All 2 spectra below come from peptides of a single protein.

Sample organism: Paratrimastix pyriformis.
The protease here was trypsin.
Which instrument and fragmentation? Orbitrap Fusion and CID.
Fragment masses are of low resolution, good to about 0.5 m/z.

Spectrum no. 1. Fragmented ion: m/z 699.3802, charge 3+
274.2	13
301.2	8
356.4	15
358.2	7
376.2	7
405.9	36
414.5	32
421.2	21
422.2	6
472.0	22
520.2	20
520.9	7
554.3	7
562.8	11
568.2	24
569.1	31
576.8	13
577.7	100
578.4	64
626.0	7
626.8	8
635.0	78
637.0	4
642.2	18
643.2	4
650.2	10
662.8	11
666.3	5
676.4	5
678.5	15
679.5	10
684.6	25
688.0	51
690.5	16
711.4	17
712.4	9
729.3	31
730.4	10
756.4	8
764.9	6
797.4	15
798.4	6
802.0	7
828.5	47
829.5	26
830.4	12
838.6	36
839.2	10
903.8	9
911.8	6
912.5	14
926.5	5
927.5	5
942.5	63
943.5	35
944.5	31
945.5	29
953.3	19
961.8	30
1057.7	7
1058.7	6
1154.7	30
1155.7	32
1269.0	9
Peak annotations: 274.2: y2 +VR, 421.2: y3 +F, 568.2: y4 +F, 797.4: y6 +TQ, 1057.7: y8 +IM(+15.99), 1154.7: y9 +P, 577.7: y9²⁺, 635.0: y10²⁺ +N, 684.6: y11²⁺ +V, 301.2: b1 +(+229.16)-A, 642.2: b4 +LPM, 729.3: b5 +S, 828.5: b6 +V, 942.5: b7 +N, 472.0: b7²⁺, 576.8: b9²⁺ +PI, 650.2: b10²⁺ +M(+15.99), 764.9: b12²⁺ +TQ, 838.6: b13²⁺ +F, 911.8: b14²⁺ +F, 961.8: b15²⁺ +V, 926.5: y7-H2O, 626.0: y10-H2O²⁺, 711.4: b5-H2O, 520.2: b8²⁺ or y8-H2O²⁺, 422.2: y3 M+1, 643.2: b4 M+1, 712.4: b5-H2O M+1, 730.4: b5 M+1, 798.4: y6 M+1, 829.5: b6 M+1, 943.5: b7 M+1
Interpretation: (+229.16)-ALPMSVNPIM(+15.99)TQFFVR (confidence 99%)

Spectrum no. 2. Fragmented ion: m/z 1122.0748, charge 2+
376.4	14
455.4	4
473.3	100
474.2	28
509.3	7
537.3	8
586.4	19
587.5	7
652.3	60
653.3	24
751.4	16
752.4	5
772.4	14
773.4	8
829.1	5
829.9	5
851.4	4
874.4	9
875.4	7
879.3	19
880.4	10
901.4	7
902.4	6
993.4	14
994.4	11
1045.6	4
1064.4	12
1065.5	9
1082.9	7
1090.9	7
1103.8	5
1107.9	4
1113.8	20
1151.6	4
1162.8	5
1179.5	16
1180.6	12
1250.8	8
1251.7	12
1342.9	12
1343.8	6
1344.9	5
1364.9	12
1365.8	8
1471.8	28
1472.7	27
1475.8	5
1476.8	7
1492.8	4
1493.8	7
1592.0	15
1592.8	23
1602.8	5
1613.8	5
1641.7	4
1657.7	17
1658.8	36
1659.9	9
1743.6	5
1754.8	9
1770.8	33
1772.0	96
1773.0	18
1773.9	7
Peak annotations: 376.4: y1 +K(+229.16), 473.3: y2 +P, 586.4: y3 +L, 772.4: y4 +W, 901.4: y5 +E, 1064.4: y6 +Y, 1250.8: y8 +GE, 1364.9: y9 +N, 1492.8: y10 +Q, 1592.0: y11 +V, 537.3: b3 +(+229.16)-GSY, 652.3: b4 +D, 751.4: b5 +V, 879.3: b6 +Q, 993.4: b7 +N, 1179.5: b9 +GE, 1342.9: b10 +Y, 1471.8: b11 +E, 1657.7: b12 +W, 1770.8: b13 +L, 455.4: y2-H2O, 1475.8: y10-NH3, 509.3: a3, 851.4: a6, 1151.6: a9, 474.2: y2 M+1, 587.5: y3 M+1, 653.3: b4 M+1, 752.4: b5 M+1, 773.4: y4 M+1, 880.4: b6 M+1, 994.4: b7 M+1, 1065.5: y6 M+1, 1180.6: b9 M+1, 1343.8: b10 M+1, 1365.8: y9 M+1, 1472.7: b11 M+1
Interpretation: (+229.16)-GSYDVQNGEYEWLPK(+229.16) (confidence 99%)

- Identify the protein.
  Ribosome production factor 1 (PAPYR_6219, A0ABQ8UI52).

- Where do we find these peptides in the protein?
  GSYDVQNGEYEWLPK (262-276), ALPMSVNPIMTQFFVR (1287-1302).

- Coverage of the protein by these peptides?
  31 of 1488 residues (2%).